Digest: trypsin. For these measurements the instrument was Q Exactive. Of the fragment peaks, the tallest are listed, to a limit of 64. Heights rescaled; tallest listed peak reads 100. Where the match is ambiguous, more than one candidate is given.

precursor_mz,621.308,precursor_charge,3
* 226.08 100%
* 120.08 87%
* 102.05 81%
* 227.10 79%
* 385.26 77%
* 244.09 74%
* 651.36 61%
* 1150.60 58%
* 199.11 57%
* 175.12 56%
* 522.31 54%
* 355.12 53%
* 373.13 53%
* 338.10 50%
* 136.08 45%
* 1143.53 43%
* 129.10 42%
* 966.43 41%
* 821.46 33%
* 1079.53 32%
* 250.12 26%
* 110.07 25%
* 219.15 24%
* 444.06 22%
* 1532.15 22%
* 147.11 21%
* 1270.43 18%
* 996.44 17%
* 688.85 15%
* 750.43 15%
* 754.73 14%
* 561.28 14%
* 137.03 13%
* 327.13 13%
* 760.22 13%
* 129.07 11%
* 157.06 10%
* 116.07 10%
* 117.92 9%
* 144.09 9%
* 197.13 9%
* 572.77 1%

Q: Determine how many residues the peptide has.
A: Residues: 17.

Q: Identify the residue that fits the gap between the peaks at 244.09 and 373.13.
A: Gap of 129.04 observed, consistent with residue mass 129.04 for glutamate (E).

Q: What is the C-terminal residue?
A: It is arginine (R).

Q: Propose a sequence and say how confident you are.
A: ENEIPEAGNSAVEHPIR
Match confidence: near certain, 99%

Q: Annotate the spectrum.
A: 102.05 [a1] | 110.07 [Imm-H] | 129.07 [int AG] | 175.12 [y1] | 199.11 [int PE-CO] | 226.08 [b2-H2O] | 227.10 [int PE] | 244.09 [b2] | 355.12 [b3-H2O] | 373.13 [b3] | 385.26 [y3] | 522.31 [y4] | 651.36 [y5] | 688.85 [y13 2+] | 750.43 [y6] | 821.46 [y7] | 1150.60 [y11]

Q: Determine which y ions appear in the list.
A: y1, y3, y4, y5, y6, y7, y11 and y13.

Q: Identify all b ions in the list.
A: b2 and b3.

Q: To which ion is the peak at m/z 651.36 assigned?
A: m/z 651.36 represents y5, namely the last 5 residues (EHPIR), charge 1+.